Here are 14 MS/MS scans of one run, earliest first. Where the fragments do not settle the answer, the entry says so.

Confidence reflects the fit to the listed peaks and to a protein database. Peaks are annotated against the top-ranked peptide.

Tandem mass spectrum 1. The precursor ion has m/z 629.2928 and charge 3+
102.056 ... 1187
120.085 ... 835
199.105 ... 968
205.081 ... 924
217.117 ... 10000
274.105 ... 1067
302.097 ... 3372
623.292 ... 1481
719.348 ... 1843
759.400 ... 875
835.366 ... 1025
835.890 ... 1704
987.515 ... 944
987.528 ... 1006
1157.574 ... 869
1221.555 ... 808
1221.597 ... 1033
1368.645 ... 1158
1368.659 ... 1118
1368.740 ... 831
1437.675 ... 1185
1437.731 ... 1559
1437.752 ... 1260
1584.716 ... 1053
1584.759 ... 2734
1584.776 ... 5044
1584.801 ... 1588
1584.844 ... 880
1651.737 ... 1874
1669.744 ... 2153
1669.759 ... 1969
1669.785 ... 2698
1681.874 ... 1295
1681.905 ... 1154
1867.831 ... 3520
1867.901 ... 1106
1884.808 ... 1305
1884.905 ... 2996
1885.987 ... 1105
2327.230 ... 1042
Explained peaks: 217.117 y(2) +PT | 1437.675 y(14) | 719.348 y(14) 2+ | 1584.776 y(15) +F | 302.097 b(3) +DGE | 1669.744 b(16) | 835.366 b(16) 2+ | 102.056 y(1)-H2O | 199.105 y(2)-H2O | 1651.737 b(16)-H2O | 274.105 a(3) | 623.292 precursor-H2O 3+
Ranking:
#1 DGEFSM[Oxidation]DLRTKSTGGAPT	60%

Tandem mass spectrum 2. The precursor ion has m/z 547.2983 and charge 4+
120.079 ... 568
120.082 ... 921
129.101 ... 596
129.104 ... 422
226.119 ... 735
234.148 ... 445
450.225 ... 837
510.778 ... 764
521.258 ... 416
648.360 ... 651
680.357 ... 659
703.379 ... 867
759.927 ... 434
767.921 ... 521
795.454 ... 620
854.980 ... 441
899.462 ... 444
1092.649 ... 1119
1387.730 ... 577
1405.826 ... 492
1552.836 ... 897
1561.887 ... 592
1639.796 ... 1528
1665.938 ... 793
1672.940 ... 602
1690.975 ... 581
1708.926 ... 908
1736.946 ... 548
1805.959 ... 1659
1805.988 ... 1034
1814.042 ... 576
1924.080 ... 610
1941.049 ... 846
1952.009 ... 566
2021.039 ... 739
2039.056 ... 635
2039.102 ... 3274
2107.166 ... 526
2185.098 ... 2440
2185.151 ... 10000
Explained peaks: 234.148 y(2) +KS | 450.225 y(4) +TD | 521.258 y(5) +A | 680.357 y(13) 2+ | 1814.042 y(17) | 2039.102 y(19) +PQ | 1552.836 b(14) | 1665.938 b(15) +L | 1736.946 b(16) +A | 703.379 y(7)-H2O | 1924.080 y(18)-H2O | 2021.039 y(19)-H2O | 767.921 b(14)-H2O 2+ | 120.082 immonium F
Ranking:
#1 FPQNAIRQRSLGPSLATDKS	90%

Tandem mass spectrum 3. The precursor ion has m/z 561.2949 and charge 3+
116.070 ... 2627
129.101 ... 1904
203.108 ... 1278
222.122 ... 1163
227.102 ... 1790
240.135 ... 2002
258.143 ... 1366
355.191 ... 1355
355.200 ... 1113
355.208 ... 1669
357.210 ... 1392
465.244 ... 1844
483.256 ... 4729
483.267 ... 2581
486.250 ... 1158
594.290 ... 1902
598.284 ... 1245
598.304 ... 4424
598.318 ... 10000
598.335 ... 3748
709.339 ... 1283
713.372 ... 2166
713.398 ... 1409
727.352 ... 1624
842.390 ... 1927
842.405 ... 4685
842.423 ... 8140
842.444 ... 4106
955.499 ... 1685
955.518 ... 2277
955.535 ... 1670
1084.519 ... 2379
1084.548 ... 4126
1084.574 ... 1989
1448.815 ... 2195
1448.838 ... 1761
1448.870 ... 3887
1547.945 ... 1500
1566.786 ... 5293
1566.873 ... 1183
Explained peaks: 116.070 y(1) +P | 598.318 y(5) | 727.352 y(6) +E | 258.143 b(2) +KE | 357.210 b(3) +V | 486.250 b(4) +E | 713.372 b(6) +LN | 842.423 b(7) +E | 955.518 b(8) +L | 1084.548 b(9) +E | 1566.786 b(13) | 227.102 y(2)-NH3 | 355.200 y(3)-NH3 | 483.256 y(4)-H2O | 709.339 y(6)-H2O | 240.135 b(2)-H2O | 355.191 int. PEK
Ranking:
#1 KEVELNELEPEKQP	99%

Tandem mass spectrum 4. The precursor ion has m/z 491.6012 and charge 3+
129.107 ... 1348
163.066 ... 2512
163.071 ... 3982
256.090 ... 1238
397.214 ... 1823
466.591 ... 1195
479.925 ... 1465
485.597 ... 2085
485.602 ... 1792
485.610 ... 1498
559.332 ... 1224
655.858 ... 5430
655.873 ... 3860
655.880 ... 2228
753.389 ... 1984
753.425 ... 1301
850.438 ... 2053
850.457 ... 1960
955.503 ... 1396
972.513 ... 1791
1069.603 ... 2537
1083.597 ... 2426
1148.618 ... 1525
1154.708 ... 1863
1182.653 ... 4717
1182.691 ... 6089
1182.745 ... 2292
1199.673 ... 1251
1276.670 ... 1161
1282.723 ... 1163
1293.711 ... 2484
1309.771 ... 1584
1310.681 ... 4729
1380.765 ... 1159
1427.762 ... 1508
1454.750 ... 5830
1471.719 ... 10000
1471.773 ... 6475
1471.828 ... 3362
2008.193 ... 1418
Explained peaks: 163.071 y(2) +SG | 1069.603 b(9) | 1182.653 b(10) +L | 1310.681 b(11) +Q | 655.858 b(11) 2+ | 1293.711 b(11)-NH3 | 1380.765 b(12)-NH3 | 1282.723 a(11) | 485.597 precursor-H2O 3+
Ranking:
#1 KVQWKVDNALQSG	90%

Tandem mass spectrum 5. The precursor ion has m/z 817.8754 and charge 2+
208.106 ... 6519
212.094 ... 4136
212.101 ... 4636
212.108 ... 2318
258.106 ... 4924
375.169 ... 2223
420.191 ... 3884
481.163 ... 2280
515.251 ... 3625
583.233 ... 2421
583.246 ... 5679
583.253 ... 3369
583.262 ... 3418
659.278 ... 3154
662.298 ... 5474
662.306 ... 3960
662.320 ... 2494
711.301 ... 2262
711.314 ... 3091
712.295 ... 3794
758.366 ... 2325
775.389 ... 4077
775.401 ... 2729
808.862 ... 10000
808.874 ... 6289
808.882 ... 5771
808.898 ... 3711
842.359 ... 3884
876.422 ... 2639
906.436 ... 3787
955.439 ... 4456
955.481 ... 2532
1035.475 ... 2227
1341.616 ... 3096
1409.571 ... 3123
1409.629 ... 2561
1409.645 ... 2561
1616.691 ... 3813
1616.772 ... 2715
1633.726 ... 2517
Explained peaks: 662.298 y(5) | 775.389 y(6) +L | 906.436 y(7) +M | 1035.475 y(8) +E | 1409.629 y(11) +PNY | 258.106 y(2)-H2O | 758.366 y(6)-NH3 | 208.106 b(2)-H2O | 420.191 b(4)-NH3 | 583.253 b(5)-NH3 | 711.314 b(6)-H2O | 712.295 b(6)-NH3 | 842.359 b(7)-H2O | 955.439 b(8)-H2O | 1341.616 b(11)-H2O | 808.862 precursor-H2O 2+ | 212.108 int. PN | 375.169 int. PNY | 515.251 int. KEEQ
Ranking:
#1 QPPNYEMLKEEQE	90%

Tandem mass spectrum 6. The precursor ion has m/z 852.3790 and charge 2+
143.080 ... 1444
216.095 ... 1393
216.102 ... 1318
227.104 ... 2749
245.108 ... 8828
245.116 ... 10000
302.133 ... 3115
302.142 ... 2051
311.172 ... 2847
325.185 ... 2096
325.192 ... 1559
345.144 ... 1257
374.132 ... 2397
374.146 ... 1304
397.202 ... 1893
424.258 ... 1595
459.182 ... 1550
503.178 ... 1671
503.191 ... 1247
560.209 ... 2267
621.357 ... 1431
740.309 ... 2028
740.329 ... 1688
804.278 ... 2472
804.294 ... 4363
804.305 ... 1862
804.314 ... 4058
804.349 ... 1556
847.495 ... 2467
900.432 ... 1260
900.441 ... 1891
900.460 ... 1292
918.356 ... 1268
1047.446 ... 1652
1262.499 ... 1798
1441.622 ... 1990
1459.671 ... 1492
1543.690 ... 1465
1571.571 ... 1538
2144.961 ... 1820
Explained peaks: 245.116 y(2) +PE | 302.133 y(3) +G | 804.305 y(7) | 918.356 y(8) +N | 1262.499 y(11) +SQE | 143.080 b(2) +AA | 900.441 b(9) | 1459.671 b(14) | 227.104 y(2)-H2O | 560.209 y(5)-H2O | 740.309 y(7)-CH4SO | 1543.690 y(14)-H2O | 325.185 b(4)-H2O | 424.258 b(5)-H2O | 1441.622 b(14)-H2O | 345.144 int. SQE | 459.182 int. SQEN | 503.178 int. PEM[Oxidation]E
Ranking:
#1 AALSVSQENPEM[Oxidation]EGPE	90%

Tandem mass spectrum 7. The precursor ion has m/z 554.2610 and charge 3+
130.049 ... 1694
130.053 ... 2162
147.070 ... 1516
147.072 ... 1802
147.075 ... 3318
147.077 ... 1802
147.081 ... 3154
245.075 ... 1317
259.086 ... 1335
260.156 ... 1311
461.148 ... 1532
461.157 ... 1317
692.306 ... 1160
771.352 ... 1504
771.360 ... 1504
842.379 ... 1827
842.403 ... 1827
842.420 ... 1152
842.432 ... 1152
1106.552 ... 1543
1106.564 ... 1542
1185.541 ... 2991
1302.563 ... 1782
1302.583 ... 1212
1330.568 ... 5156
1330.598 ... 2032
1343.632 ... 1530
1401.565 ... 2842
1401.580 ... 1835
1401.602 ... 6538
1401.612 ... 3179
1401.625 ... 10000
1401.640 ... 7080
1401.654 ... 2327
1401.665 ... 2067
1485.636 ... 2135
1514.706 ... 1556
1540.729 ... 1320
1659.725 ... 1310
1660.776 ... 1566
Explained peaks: 147.077 y(1) +Q | 260.156 y(2) +I | 461.148 b(4) | 1330.568 b(11) | 1401.612 b(12) +A | 1514.706 b(13) +I | 130.049 y(1)-NH3 | 771.360 y(13)-H2O 2+ | 692.306 b(12)-H2O 2+ | 1302.583 a(11) | 1660.776 precursor
Ranking:
#1 TDDEVVQREEEAIQ	90%

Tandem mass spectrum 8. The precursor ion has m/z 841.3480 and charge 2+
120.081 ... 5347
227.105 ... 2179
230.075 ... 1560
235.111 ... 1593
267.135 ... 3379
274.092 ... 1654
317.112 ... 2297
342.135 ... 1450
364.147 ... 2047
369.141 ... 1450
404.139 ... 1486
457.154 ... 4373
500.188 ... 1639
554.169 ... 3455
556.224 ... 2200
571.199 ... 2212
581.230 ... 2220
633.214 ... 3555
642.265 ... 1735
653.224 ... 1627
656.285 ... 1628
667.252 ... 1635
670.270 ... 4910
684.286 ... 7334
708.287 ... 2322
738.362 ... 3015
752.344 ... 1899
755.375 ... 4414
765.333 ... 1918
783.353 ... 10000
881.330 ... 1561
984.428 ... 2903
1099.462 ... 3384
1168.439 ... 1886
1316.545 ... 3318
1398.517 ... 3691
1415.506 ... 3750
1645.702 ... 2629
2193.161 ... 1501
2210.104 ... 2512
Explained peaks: 267.135 y(2) +FT | 556.224 b(5) | 670.270 b(6) +N | 783.353 b(7) +I | 984.428 b(9) +SN | 1099.462 b(10) +D | 364.147 y(3)-H2O | 881.330 y(8)-H2O | 765.333 b(7)-H2O | 1398.517 b(13)-NH3 | 642.265 a(6) | 227.105 int. PE | 230.075 int. DN | 317.112 int. SND | 342.135 int. PED | 404.139 int. SNDS | 457.154 int. PEDD | 571.199 int. PEDDN | 684.286 int. PEDDNI | 120.081 immonium F
Ranking:
#1 VPEDDNISNDSNDFT	90%

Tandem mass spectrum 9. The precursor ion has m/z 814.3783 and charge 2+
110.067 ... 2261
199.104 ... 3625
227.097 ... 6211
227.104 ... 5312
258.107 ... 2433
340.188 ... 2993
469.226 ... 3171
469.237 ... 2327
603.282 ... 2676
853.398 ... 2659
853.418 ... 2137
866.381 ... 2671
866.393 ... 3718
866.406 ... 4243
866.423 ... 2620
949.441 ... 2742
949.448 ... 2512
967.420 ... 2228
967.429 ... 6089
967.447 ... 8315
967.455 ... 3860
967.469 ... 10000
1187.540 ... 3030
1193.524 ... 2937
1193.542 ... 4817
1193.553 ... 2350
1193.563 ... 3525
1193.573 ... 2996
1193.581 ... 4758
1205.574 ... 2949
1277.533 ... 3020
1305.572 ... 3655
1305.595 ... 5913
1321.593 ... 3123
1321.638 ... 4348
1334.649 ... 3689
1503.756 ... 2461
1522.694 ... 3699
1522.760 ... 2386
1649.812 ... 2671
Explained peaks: 853.398 b(8) | 967.447 b(9) +N | 1193.542 b(11) +PE | 1522.694 b(14) +LES | 949.441 b(9)-H2O
Ranking:
#1 TGEDIHSLNPELESS	90%

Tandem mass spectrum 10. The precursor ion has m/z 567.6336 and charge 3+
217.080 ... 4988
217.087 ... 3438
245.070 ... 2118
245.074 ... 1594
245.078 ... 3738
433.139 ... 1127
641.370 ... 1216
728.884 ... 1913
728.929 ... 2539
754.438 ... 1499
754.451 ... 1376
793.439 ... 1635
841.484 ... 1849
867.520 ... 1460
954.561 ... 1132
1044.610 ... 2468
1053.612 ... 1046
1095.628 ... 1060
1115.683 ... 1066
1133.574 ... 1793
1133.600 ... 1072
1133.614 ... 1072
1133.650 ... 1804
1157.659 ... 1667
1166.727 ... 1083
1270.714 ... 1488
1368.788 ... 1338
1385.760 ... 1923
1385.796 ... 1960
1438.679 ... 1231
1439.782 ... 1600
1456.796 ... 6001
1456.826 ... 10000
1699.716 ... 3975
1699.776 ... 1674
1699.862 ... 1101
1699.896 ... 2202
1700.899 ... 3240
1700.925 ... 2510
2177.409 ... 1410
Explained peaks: 1044.610 y(10) | 1157.659 y(11) +L | 1270.714 y(12) +I | 1385.760 y(13) +D | 1456.826 y(14) +A | 728.929 y(14) 2+ | 793.439 y(15) 2+ +E | 245.078 b(2) +DE | 841.484 y(8)-NH3 | 1368.788 y(13)-NH3 | 1439.782 y(14)-NH3 | 217.080 a(2) | 1700.899 precursor
Ranking:
#1 DEADILADRKAVISQG	90%

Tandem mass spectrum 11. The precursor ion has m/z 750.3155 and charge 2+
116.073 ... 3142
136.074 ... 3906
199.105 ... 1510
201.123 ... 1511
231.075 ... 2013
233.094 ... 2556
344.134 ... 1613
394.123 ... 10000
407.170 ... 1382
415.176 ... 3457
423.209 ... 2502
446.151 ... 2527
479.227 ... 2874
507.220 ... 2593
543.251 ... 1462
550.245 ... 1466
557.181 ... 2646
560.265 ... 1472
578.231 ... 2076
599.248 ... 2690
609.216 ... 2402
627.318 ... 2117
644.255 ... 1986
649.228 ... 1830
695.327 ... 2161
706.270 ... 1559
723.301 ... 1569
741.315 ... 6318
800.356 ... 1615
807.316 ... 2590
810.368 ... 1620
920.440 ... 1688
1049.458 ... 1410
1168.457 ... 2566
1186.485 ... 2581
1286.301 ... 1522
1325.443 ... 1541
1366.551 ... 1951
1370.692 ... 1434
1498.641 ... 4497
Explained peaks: 116.073 y(1) +P | 543.251 y(5) | 394.123 b(3) +YDD | 507.220 b(4) +I | 578.231 b(5) +A | 741.315 b(6) +Y | 1186.485 b(10) | 199.105 y(2)-H2O | 560.265 b(5)-H2O | 723.301 b(6)-H2O | 810.368 b(7)-H2O | 1168.457 b(10)-H2O | 1366.551 b(12)-H2O | 479.227 a(4) | 136.074 immonium Y
Ranking:
#1 YDDIAYSEDNPTP	99%

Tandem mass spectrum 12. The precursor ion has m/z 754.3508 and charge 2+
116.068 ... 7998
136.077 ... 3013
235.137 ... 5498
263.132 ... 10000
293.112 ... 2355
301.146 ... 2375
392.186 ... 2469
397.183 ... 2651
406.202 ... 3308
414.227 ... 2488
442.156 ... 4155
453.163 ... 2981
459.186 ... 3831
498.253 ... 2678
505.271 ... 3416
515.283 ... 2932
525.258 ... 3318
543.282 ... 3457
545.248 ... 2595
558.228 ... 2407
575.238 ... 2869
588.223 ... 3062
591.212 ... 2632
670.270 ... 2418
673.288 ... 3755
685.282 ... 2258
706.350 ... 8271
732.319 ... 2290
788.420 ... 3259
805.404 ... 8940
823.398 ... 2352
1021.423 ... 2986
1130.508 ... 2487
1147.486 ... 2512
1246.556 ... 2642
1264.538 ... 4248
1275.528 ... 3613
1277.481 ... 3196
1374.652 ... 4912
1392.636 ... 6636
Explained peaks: 116.068 y(1) +P | 575.238 y(5) | 263.132 b(2) +VY | 392.186 b(3) +E | 505.271 b(4) +L | 706.350 b(6) +SN | 805.404 b(7) +V | 1264.538 b(11) | 1392.636 b(12) +Q | 558.228 y(5)-NH3 | 685.282 y(6)-H2O | 1246.556 b(11)-H2O | 1374.652 b(12)-H2O | 235.137 a(2) | 293.112 int. YE | 406.202 int. YEL | 136.077 immonium Y
Ranking:
#1 VYELSNVQEDSQP	99%

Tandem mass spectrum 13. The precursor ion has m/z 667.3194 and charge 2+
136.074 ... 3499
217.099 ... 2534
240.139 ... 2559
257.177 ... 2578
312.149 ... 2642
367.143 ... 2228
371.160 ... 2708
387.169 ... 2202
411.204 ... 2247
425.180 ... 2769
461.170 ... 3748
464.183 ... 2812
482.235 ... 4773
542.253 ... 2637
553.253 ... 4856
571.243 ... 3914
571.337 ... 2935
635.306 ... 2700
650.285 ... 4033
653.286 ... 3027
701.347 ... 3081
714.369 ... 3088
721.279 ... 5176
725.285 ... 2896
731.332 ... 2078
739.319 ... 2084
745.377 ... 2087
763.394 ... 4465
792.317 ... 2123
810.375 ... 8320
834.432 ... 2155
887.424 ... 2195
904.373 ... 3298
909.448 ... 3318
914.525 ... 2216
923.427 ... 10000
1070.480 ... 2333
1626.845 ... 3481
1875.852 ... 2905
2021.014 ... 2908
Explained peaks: 763.394 y(7) | 834.432 y(8) +A | 571.243 b(6) | 739.319 b(8) +PA | 810.375 b(9) +A | 923.427 b(10) +L | 745.377 y(7)-H2O | 650.285 b(7)-H2O | 792.317 b(9)-H2O | 371.160 int. PSAD | 136.074 immonium Y
Ranking:
#1 EPSADAPAALYQT	90%

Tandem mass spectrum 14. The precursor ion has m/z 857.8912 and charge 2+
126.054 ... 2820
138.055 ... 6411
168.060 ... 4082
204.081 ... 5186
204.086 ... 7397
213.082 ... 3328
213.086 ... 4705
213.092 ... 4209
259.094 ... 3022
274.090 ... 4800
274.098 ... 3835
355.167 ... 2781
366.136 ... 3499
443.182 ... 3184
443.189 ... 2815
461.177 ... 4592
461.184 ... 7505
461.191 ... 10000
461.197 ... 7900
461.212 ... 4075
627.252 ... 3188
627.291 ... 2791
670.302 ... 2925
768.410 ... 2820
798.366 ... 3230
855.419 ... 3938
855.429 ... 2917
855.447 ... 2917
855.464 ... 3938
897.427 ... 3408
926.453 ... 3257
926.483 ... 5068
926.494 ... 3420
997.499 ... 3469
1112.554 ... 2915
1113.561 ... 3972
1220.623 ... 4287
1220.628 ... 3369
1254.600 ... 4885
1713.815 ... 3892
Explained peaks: 461.191 y(4) | 259.094 b(2) +EE | 1254.600 b(12) | 443.182 y(4)-H2O | 670.302 y(6)-H2O
Ranking:
#1 EEVPAADLSDQVPDTE	60%

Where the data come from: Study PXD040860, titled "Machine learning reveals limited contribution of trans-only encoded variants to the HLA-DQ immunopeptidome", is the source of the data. The sample material stems from Homo sapiens. The sample: run type: fraction series; strain: IHW09023; material: HLA-homozygous B lymphoblastoid cells; medium: RPMI with 15% fetal bovine serum and sodium pyruvate; extract: HLA-DQ-bound peptides (SPVL3 antibody affinity eluate); fraction: RP-HPLC fraction 19. The peptides were analyzed without enzymatic digestion. Source instrument: TripleTOF 5600.